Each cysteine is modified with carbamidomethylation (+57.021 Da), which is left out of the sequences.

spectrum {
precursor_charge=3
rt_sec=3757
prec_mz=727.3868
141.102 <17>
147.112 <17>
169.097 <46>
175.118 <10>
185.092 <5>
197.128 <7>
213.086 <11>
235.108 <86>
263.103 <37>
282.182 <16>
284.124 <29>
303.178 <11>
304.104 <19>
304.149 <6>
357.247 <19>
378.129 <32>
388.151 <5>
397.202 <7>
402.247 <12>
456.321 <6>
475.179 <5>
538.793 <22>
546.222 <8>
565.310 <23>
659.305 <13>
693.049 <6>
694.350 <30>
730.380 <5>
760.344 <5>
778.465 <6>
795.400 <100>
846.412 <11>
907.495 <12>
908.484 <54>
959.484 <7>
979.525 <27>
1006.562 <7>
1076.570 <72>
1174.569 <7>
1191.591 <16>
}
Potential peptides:
1. [-17.0265]-QINQEHLISQVEGHQVPLK (confidence 90%)
Modified residues: cyclisation to pyroglutamate on the N-terminus
Chemical formula: C96H154N28O30
Calculated mass: 2179.1386 Da
Error: +0.0 ppm
Cleavages seen: 8 of 18
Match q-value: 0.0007
Observed mass: 2179.139 Da
What each peak is: y1 (147.11), a2 (197.13), y3 (357.25), y4 (456.32), y7 (778.47), b7 (846.41), y8 (907.50), b8 (959.48), y9 (1006.56), b10 (1174.57)
Probable second peptide in the scan: DFDPALTEYVQR, 2+, precursor 727.35. Ions: y1 (175.12), b2 (263.10), y2 (303.18), b3 (378.13), y3 (402.25), b4 (475.18), y4 (565.31), y5 (694.35), b7 (760.34), y6 (795.40), y7 (908.48), y9 (1076.57), y10 (1191.59)

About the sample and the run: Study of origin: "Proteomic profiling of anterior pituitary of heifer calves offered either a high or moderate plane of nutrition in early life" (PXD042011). The origin of the sample is Bos taurus. Sample conditions: material: anterior pituitary; time: 21 weeks of age. Peptides were generated by digestion with trypsin. Instrument: Q Exactive HF; fragmentation: HCD.